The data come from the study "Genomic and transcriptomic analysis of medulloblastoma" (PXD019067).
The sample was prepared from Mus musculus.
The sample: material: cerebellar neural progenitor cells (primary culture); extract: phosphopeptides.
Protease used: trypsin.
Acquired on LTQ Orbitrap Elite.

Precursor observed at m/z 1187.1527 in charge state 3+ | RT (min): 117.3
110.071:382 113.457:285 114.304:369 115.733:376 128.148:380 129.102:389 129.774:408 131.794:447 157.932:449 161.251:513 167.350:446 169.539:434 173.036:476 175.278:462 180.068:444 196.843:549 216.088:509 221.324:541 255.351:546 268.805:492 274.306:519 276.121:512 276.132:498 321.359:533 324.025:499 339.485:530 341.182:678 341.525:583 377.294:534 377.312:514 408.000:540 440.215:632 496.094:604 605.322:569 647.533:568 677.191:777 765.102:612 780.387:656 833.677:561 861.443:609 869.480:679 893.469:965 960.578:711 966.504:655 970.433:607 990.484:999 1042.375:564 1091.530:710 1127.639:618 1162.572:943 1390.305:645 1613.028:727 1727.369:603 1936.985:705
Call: KPDPENVLGEEES[+79.9663]C[+57.0215]DDQDMEATESAQNNVTK, probability 60%
Observed mass: 3558.436 Da
Peaks accounted for:
* 990.48 = y9+
* 893.47 = b8+
* 1162.57 = y11+
* 1091.53 = y10+
* 341.18 = b3+
* 780.39 = b7+
* 861.44 = y8+
* 129.10 = y1-H2O+